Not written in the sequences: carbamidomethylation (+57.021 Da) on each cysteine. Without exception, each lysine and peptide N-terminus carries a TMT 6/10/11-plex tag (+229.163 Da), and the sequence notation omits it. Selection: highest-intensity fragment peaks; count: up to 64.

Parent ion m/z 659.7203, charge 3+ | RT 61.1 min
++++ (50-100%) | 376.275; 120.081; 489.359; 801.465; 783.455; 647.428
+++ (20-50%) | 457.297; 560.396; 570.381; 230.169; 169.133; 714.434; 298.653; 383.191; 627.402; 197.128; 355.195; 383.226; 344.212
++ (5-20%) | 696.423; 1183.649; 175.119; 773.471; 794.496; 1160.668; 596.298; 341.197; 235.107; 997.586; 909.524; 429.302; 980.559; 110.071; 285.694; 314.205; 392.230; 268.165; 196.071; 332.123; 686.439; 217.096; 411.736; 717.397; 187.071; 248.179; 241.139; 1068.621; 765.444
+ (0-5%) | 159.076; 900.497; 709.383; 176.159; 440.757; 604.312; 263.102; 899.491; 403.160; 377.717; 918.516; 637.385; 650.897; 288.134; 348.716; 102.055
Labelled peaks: 120.081 is immonium F | 159.076 is SA internal | 169.133 is PV-CO internal | 187.071 is AD internal | 197.128 is PV internal | 217.096 is FS-H2O internal | 230.169 is tag ion | 235.107 is FS internal | 263.102 is DF internal | 268.165 is PVA internal | 344.212 is b(1) | 355.195 is SPVA internal | 376.275 is y(1) | 383.191 is PVAD internal | 429.302 is a(2) | 457.297 is b(2) | 489.359 is y(2) | 560.396 is y(3) | 570.381 is b(3) | 627.402 is b(4) | 647.428 is y(4) | 686.439 is a(5) | 696.423 is b(5)-H2O | 714.434 is b(5) | 773.471 is a(6) | 783.455 is b(6)-H2O | 794.496 is y(5) | 801.465 is b(6) | 909.524 is y(6) | 980.559 is y(7) | 997.586 is b(8) | 1068.621 is b(9) | 1183.649 is b(10)
Potential peptides:
1. NIIGSSPVADFSAIK (99%)
Mods: only the fixed ones
Formula: C84[13C]8H151N19[15N]2O26
Error: +2.1 ppm
Bond coverage: 13 of 14
Neutral mass: 1976.139 Da
Order not shown by the fragments: P7-V8

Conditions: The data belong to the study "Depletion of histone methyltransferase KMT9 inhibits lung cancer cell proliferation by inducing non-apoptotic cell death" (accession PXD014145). Sample origin: Homo sapiens. Conditions of this sample: strain: A549; material: cells; time: 3 days after transfection; medium: DMEM with 10% fetal calf serum; mixed conditions: siControl and siKMT9alpha knock-down, 4 replicates each. Enzyme used for proteolysis: trypsin. Acquisition: HCD on Q Exactive.